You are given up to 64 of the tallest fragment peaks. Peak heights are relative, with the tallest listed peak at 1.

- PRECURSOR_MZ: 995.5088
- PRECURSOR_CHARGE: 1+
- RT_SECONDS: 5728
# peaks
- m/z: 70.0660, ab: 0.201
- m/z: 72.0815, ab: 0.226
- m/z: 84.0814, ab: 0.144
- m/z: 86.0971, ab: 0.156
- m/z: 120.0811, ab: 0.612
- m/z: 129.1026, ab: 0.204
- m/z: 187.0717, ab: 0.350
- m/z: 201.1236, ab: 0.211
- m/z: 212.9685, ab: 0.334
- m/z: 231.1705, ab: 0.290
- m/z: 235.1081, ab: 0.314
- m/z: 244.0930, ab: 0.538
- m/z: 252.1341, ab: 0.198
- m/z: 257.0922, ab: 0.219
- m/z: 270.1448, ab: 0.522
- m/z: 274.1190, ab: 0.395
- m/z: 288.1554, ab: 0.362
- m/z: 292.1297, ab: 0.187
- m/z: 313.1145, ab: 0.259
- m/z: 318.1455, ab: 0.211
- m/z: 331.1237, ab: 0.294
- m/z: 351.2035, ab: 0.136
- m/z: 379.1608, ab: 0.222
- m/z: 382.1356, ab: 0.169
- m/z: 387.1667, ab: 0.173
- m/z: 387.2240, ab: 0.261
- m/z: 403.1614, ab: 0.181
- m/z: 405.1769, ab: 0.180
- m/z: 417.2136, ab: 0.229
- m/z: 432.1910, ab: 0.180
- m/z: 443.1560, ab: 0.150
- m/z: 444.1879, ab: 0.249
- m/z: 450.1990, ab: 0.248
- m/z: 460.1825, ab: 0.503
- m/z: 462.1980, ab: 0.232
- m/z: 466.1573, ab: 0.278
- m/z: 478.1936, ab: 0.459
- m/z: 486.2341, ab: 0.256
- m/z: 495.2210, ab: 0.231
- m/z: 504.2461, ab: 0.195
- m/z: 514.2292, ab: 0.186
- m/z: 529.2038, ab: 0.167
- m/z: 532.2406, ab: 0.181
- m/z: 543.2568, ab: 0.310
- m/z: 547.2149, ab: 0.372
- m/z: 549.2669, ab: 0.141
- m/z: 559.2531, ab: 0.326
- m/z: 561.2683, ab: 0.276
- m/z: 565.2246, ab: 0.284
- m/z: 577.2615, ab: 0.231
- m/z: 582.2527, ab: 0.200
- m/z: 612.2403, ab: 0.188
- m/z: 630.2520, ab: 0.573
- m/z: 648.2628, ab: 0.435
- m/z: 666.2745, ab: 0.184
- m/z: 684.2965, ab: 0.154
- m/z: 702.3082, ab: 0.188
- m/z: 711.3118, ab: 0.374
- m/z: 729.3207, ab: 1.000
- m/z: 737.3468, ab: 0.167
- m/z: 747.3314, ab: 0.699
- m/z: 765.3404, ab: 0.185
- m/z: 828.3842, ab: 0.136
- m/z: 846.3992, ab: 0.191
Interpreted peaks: 231.17 = y2 +VL, 187.07 = b2 +GE, 244.09 = b3 +G, 331.12 = b4 +S, 478.19 = b5 +F, 565.22 = b6 +S, 666.27 = b7 +T, 765.34 = b8 +V, 460.18 = b5-H2O, 547.21 = b6-H2O, 648.26 = b7-H2O, 747.33 = b8-H2O, 846.40 = b9-H2O, 450.20 = a5, 737.35 = a8, 270.14 = internal STV-H2O, 274.12 = internal GSF-H2O, 288.16 = internal STV, 292.13 = internal GSF, 379.16 = internal GSFS, 387.22 = internal STVV, 72.08 = Imm-V, 86.10 = Imm-L/I, 120.08 = Imm-F
Call: GEGSFSTVVL
Assignment confidence: almost certain, 99%
Could also be: none found
Elemental formula: C44H70N10O16; Matched intensity: 45%; Bond coverage: 7 of 9; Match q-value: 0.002; Neutral mass: 994.502 Da; Order not fixed by the main ion series: G1-E2, V9-L10

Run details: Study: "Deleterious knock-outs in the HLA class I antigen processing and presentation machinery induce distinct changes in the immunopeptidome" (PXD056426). Species sampled: Homo sapiens. These are peptides measured without any protease digest. Instrument used: Q Exactive HF. Fragmentation used: HCD.